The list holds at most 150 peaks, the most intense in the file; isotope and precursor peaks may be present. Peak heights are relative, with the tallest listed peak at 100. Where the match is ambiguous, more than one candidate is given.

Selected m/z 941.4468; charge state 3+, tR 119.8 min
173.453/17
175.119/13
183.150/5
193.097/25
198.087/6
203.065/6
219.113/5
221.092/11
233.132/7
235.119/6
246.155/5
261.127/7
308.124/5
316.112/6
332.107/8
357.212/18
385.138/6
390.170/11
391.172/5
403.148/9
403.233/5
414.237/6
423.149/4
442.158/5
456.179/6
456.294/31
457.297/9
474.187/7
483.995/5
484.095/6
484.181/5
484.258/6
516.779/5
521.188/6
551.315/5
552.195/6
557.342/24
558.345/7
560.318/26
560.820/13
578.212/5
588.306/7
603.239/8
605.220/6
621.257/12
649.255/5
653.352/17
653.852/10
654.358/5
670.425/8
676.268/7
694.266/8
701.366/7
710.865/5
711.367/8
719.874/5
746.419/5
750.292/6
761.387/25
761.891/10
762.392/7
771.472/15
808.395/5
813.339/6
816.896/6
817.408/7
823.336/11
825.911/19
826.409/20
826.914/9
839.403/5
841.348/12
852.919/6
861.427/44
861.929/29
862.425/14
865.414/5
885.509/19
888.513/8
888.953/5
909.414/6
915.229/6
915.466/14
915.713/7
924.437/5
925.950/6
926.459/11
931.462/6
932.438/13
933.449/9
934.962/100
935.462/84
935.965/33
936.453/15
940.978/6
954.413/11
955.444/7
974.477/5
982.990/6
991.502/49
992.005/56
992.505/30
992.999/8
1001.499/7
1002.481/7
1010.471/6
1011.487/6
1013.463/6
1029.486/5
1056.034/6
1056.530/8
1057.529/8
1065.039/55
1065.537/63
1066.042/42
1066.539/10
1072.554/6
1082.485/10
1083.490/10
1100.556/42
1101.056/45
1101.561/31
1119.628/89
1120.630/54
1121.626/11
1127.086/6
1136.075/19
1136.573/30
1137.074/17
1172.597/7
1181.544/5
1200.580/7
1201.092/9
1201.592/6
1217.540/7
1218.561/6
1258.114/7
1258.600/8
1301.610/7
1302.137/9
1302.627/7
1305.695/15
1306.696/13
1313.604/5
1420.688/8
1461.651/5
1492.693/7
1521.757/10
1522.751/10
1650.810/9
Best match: GYSDEAAFIFAETDGEPHNTITPIAR
Certainty: 0.99
Chemical formula: C125H184N32O43; Monoisotopic mass: 2821.3195 Da; Error: -0.3 ppm; Share of listed intensity explained: 73%; Backbone bonds with an ion: 21 of 25; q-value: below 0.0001; Taxon: [Clostridium] asparagiforme; Precursor neutral mass: 2821.319 Da
Peak identities:
ion	m/z
y1	175.12
a2	193.10
internal SD	203.07
internal AF	219.11
b2	221.09
internal PH	235.12
y2	246.16
b3	308.12
internal DEA	316.11
internal SDE	332.11
internal SDEA	403.15
internal AAFI	403.23
b4	423.15
y4	456.29
y4 iso1	457.30
y10-H2O++	551.32
b5	552.20
y5	557.34
y5 iso1	558.35
y10++	560.32
y10++ iso1	560.82
b6-H2O	605.22
y12++	653.35
y12++ iso1	653.85
y12++ iso2	654.36
y6	670.43
b7	694.27
y13++	710.87
y13++ iso1	711.37
y14++	761.39
y14++ iso1	761.89
y14++ iso2	762.39
y7	771.47
y15-H2O++	816.90
y15++	825.91
y15++ iso1	826.41
y15++ iso2	826.91
y16-NH3++	852.92
y16++	861.43
y16++ iso1	861.93
y16++ iso2	862.43
y8	885.51
y17-H2O++	925.95
y17-NH3++	926.46
y17++	934.96
y17++ iso1	935.46
y17++ iso2	935.97
b9	954.41
y18-NH3++	982.99
y18++	991.50
y18++ iso1	992.01
y18++ iso2	992.51
y18++ iso3	993.00
y19-H2O++	1056.03
y19-H2O++ iso1	1056.53
y19++	1065.04
y19++ iso1	1065.54
y19++ iso2	1066.04
y19++ iso3	1066.54
y20++	1100.56
y20++ iso1	1101.06
y20++ iso2	1101.56
y10	1119.63
y10 iso1	1120.63
y10 iso2	1121.63
y21++	1136.08
y21++ iso1	1136.57
y21++ iso2	1137.07
y23++	1258.11
y12	1305.70
y12 iso1	1306.70
y14	1521.76
y14 iso1	1522.75
y15	1650.81

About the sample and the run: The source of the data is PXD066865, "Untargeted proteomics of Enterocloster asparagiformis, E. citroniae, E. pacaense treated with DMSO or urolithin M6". Sample details: material: cell lysate; treatment: vehicle (DMSO); time: 4 h. For digestion, trypsin was used. Instrument used: Orbitrap Fusion.